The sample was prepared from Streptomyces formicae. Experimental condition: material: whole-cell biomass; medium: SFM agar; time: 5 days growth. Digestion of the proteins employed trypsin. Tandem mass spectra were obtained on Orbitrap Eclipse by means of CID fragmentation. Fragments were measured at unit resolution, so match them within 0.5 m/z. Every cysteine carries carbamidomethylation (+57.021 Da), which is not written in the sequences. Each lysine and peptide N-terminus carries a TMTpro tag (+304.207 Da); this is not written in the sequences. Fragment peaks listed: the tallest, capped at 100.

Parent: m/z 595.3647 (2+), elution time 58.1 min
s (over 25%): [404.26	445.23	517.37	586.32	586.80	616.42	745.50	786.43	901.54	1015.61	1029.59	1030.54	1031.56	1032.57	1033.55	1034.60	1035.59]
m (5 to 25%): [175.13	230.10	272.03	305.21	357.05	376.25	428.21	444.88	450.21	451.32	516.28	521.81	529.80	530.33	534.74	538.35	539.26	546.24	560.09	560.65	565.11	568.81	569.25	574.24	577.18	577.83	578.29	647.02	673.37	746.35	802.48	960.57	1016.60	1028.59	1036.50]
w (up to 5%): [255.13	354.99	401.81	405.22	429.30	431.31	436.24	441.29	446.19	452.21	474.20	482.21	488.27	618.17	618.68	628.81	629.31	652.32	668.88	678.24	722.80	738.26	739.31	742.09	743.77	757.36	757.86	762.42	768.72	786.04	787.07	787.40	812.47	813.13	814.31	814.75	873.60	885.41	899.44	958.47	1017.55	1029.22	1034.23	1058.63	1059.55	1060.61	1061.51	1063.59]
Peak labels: 175.13: y_1, 445.23: y_4, 574.24: y_5, 673.37: y_6, 786.43: y_7, 404.26: b_1, 517.37: b_2, 616.42: b_3, 745.50: b_4, 802.48: b_5, 901.54: b_6, 1015.61: b_7, 272.03: y_2-NH3, 428.21: y_4-NH3, 376.25: a_1, 873.60: a_6, 586.80: precursor-H2O++, 405.22: b_1 iso1, 446.19: y_4 iso1, 746.35: b_4 iso1, 1016.60: b_7 iso1
Suggested sequence: VLVEGVNR
Confidence: 99%
Mods: only the fixed ones; Calculated mass: 1188.7151 Da; Precursor error: -0.2 ppm; Bonds covered: 7 of 7; From protein: Large ribosomal subunit protein uL24 (rplX, A0A291QEB9); Location: 33-40; Residues the ladder does not order: none